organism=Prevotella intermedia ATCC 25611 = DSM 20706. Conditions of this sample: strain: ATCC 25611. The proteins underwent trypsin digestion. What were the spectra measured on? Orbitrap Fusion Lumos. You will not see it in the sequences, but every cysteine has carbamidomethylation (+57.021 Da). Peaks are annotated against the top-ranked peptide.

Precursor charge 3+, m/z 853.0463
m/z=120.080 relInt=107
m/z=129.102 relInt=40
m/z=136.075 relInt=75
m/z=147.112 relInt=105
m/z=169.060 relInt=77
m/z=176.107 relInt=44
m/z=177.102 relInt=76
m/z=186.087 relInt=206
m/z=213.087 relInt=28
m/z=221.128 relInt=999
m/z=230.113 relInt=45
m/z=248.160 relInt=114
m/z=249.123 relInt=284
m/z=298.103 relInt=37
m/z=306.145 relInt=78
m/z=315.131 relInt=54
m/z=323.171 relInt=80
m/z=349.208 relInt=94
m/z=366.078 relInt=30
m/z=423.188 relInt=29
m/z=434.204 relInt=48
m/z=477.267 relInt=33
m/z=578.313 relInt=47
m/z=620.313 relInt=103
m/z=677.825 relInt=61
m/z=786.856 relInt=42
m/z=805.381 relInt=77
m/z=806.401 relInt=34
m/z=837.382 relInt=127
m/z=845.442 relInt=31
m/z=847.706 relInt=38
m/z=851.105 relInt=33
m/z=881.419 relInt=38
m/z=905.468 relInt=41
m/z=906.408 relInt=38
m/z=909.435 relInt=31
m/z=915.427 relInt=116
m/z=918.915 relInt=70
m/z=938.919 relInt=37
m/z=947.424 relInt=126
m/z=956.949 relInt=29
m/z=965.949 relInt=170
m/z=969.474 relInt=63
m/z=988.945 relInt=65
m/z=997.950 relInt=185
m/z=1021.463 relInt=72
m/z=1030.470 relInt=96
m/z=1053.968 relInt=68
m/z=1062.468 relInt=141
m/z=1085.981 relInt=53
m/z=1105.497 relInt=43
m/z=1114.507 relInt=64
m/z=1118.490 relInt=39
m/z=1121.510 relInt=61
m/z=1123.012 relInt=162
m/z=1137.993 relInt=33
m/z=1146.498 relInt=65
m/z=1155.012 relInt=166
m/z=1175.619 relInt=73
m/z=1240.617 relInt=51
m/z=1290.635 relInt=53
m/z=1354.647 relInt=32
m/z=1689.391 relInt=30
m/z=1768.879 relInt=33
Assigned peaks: 147.112 y1 +K | 248.160 y2 +T | 349.208 y3 +T | 477.267 y4 +Q | 578.313 y5 +T | 969.474 y8 +PM[+15.9949]F | 620.313 y10 2+ +NR | 1354.647 y11 +D | 677.825 y11 2+ | 786.856 y12 2+ +W[+31.9898] | 837.382 y13 2+ +T | 918.915 y14 2+ +Y | 947.424 y15 2+ +G | 997.950 y16 2+ +T | 1062.468 y17 2+ +E | 1155.012 y19 2+ +GQ | 249.123 b2 +TF | 306.145 b3 +G | 434.204 b4 +Q | 129.102 y1-H2O | 905.468 y8-CH4SO | 1175.619 y10-CH4SO | 1290.635 y11-CH4SO | 805.381 y13-CH4SO 2+ | 915.427 y15-CH4SO 2+ | 938.919 y15-NH3 2+ | 965.949 y16-CH4SO 2+ | 988.945 y16-H2O 2+ | 1030.470 y17-CH4SO 2+ | 1053.968 y17-NH3 2+ | 1123.012 y19-CH4SO 2+ | 1146.498 b19-H2O 2+ | 221.128 a2 | 186.087 internal GQ | 230.113 internal TQ | 315.131 internal GQE | 423.188 internal TGYT | 120.080 immonium F | 136.075 immonium Y
Best hit: TFGQETGYTW[+31.9898]DNRPM[+15.9949]FTQTTK
Confidence in the match: highly likely, 85%
Competing matches: TFGQETGYTW[+31.9898]DNRP[+15.9949]MFTQTTK [less likely, 5%]
These differ only in where the modification sits.
PTMs: dioxidation on W10 and oxidation on M15 | Formula: C111H161N29O39S | Calculated monoisotopic mass: 2556.1227 Da | Precursor mass error: -2.2 ppm | Share of listed intensity explained: 80% | Cleavages seen: 16 of 20 | Residues the ladder does not order: T1-F2, N12-R13, P14-F16